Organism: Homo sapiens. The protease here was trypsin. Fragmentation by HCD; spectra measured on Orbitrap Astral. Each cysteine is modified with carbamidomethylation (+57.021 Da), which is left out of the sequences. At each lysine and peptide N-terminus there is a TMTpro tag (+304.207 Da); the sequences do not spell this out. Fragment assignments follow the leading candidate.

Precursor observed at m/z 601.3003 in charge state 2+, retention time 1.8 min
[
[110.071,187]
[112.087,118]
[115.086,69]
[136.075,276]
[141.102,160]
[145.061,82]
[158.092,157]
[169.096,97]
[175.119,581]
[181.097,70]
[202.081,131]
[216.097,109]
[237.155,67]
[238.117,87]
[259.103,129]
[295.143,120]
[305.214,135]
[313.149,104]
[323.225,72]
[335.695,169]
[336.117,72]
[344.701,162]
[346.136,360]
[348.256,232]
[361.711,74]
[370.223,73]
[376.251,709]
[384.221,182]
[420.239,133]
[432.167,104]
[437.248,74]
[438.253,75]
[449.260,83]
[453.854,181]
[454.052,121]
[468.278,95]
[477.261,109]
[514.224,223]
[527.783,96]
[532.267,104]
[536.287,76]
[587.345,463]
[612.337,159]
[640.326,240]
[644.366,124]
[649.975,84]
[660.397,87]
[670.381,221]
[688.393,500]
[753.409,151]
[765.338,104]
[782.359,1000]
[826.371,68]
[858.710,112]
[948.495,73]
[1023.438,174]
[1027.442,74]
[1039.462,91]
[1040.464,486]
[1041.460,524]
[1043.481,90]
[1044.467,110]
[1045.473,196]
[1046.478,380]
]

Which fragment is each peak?
175.119 = y1 +R, 782.359 = y6, 420.239 = b1 +D, 477.261 = b2 +G, 640.326 = b3 +Y, 753.409 = b4 +I, 158.092 = y1-NH3, 432.167 = y3-NH3, 765.338 = y6-NH3, 612.337 = a3, 112.087 = immonium R-NH3, 136.075 = immonium Y, 305.214 = intact tag

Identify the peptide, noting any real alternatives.
DGYINCR
Posterior probability: 95%
Other candidates: none